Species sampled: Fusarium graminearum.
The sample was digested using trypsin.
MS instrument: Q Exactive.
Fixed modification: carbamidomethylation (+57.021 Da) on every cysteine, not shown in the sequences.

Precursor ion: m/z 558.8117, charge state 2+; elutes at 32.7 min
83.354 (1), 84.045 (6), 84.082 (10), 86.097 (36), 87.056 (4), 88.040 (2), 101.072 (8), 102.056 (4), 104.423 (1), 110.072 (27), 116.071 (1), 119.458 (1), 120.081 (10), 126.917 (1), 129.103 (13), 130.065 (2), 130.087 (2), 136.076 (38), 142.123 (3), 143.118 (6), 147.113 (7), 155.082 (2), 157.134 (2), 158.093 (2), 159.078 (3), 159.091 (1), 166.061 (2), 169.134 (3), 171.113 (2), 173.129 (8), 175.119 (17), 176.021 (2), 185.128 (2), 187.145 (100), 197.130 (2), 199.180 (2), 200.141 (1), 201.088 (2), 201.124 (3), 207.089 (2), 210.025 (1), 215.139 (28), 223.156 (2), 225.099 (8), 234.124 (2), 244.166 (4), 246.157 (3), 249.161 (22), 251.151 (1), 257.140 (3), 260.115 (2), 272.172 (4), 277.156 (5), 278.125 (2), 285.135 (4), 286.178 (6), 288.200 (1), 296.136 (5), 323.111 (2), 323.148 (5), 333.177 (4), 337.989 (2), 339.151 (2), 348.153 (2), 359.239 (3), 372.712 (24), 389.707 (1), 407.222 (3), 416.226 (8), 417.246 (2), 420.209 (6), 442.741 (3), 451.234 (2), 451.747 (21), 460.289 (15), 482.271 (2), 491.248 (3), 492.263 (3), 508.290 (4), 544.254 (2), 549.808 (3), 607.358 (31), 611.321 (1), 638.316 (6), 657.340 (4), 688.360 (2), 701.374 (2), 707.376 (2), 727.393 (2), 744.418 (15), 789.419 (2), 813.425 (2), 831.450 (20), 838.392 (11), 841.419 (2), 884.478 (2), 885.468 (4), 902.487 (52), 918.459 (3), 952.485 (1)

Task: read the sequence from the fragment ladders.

Precursor neutral mass is 1115.609 Da (m/z 558.8117, charge state 2+).

Here is the y series, read from the C-terminus and starting from water plus a proton (19.018):
y1 175.119: +156.101 = R
y2 246.157: +71.038 = A
y3 359.239: +113.082 = L/I
y4 460.289: +101.050 = T
y5 607.358: +147.069 = F
y6 744.418: +137.060 = H
y7 831.450: +87.032 = S
y8 902.487: +71.037 = A
Taking the last y ion from MH+ leaves 214.13 = possibly L/I + T

b ions in order from the N-terminus, measured from a proton (1.007):
b2 215.139: +214.132 = possibly L/I + T
b3 286.178: +71.039 = A
b? 657.340: +371.162 = a stretch that the mass alone does not identify

So far the sequence reads (214.132 Da)ASHFTLAR, with masses in place of the unread parts. Read L as L or I.

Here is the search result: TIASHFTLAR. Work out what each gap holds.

214.132 = TI (calculated 214.132)
Whole peptide: calculated 1115.609 Da, measured 1115.609.

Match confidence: near certain, 99%
Matched peaks: 86.097 imm(L/I) | 110.072 imm(H) | 120.081 imm(F) | 157.134 internal IA-CO | 158.093 y1-NH3+ | 159.078 internal AS | 175.119 y1+ | 185.128 internal IA | 187.145 a2+ | 197.130 b2-H2O+ | 207.089 internal SH-H2O | 215.139 b2+ | 225.099 internal SH | 246.157 y2+ | 257.140 internal HF-CO | 278.125 internal ASH-H2O | 285.135 internal HF | 286.178 b3+ | 296.136 internal ASH | 359.239 y3+ | 372.712 y6++ | 407.222 y7-H2O++ | 416.226 y7++ | 442.741 y8-H2O++ | 451.747 y8++ | 460.289 y4+ | 492.263 b5-H2O+ | 508.290 y9++ | 549.808 precursor-H2O++ | 607.358 y5+ | 657.340 b6+ | 727.393 y6-NH3+ | 744.418 y6+ | 831.450 y7+ | 884.478 y8-H2O+ | 885.468 y8-NH3+ | 902.487 y8+
Probably mixed in: YLAEFASGEK [z=2] - 147.113 y1+ | 277.156 b2+ | 333.177 y3+ | 420.209 y4+ | 491.248 y5+ | 638.316 y6+ | 838.392 y8+